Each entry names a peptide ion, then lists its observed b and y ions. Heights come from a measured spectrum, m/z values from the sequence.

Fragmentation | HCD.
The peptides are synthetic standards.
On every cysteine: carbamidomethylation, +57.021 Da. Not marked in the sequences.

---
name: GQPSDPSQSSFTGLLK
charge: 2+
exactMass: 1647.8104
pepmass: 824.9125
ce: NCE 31
peak_list:
  147.113: 8  # y1
  186.087: 29  # b2
  260.197: 9  # y2
  283.140: 1  # b3
  370.172: 1  # b4
  373.281: 2  # y3
  430.302: 7  # y4
  485.199: 3  # b5
  531.350: 8  # y5
  582.817: 23  # y11(2+)
  640.330: 9  # y12(2+)
  678.419: 7  # y6
  732.372: 100  # y14(2+)
  765.451: 10  # y7
  852.483: 24  # y8
  980.541: 8  # y9
  1067.573: 11  # y10
  1164.626: 85  # y11
  1279.653: 13  # y12
  1366.685: 10  # y13
  1463.738: 20  # y14

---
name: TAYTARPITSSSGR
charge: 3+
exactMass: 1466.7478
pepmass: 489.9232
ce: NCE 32
peak_list:
  136.073: 17  # Imm-Y
  173.092: 12  # b2
  175.119: 2  # y1
  336.155: 1  # b3
  402.714: 1  # y8(2+)
  406.204: 2  # y4
  480.765: 2  # y9(2+)
  493.237: 3  # y5
  516.283: 13  # y10(2+)
  566.807: 42  # y11(2+)
  594.284: 4  # y6
  648.339: 100  # y12(2+)
  683.857: 16  # y13(2+)
  804.421: 11  # y8

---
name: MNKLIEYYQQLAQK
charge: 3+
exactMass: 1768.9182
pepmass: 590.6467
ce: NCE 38
peak_list:
  147.113: 78  # y1
  275.171: 46  # y2
  294.179: 6  # y5(2+)
  346.208: 95  # y3
  374.186: 29  # b3
  459.293: 81  # y4
  487.270: 64  # b4
  587.351: 85  # y5
  600.354: 35  # b5
  715.410: 72  # y6
  729.396: 100  # b6
  878.473: 36  # y7
  892.460: 72  # b7
  1041.536: 9  # y8
  1055.523: 14  # b8